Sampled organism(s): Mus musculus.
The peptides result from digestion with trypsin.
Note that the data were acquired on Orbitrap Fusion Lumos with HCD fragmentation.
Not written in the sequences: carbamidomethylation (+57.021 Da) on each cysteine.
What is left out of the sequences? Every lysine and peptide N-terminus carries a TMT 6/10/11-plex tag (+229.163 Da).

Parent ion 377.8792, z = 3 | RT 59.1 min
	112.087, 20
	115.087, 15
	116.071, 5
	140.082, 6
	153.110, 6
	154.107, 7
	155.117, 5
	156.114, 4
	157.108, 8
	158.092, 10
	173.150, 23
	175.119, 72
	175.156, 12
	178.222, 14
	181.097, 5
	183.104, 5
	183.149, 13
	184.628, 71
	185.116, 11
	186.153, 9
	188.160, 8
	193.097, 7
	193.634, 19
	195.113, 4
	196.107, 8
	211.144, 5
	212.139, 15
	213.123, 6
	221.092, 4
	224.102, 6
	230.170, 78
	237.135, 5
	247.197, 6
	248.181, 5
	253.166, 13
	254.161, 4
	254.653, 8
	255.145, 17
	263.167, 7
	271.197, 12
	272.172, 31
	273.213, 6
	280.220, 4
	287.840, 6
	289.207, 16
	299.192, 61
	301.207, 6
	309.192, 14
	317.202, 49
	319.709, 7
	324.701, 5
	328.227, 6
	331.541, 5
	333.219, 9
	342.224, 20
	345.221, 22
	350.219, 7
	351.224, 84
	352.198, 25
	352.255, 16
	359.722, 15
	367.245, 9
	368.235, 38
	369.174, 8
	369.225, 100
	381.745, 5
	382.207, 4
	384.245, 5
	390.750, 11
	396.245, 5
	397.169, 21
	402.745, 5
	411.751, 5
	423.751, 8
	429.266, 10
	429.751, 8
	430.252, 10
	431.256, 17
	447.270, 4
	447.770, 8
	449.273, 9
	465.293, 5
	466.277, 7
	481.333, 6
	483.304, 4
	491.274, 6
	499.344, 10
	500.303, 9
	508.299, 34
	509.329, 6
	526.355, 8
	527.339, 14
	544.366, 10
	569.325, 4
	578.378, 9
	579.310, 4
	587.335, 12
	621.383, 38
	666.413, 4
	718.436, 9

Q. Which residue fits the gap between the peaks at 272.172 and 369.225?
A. The gap is 97.053, which matches proline (P), residue mass 97.053.

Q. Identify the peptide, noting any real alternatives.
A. S(+79.97)PLRPPR
Confidence: high
Competing matches: none found

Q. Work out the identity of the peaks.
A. 112.087 [imm R-NH3], 157.108 [y1-H2O], 158.092 [y1-NH3], 175.119 [y1], 185.116 [y3++], 230.170 [tag ion], 254.161 [y2-H2O], 254.653 [y4-NH3++], 255.145 [y2-NH3], 263.167 [y4++], 272.172 [y2], 319.709 [y5++], 333.219 [b4-H3PO4++], 345.221 [parent-H3PO4+++], 352.198 [y3-NH3], 359.722 [y6-NH3++], 367.245 [internal PLR], 368.235 [y6++], 369.174 [a1], 369.225 [y3], 381.745 [b5-H3PO4++], 382.207 [b4++], 396.245 [b2-H3PO4], 397.169 [b1], 508.299 [y4-NH3], 509.329 [b3-H3PO4], 579.310 [a3], 621.383 [y5-NH3], 718.436 [y6-NH3]

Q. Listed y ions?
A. y1, y2, y3, y4, y5 and y6.

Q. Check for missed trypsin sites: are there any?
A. None were missed.

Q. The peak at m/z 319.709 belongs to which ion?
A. The peak at m/z 319.709 is y5++: the last 5 residues (LRPPR), charge 2+.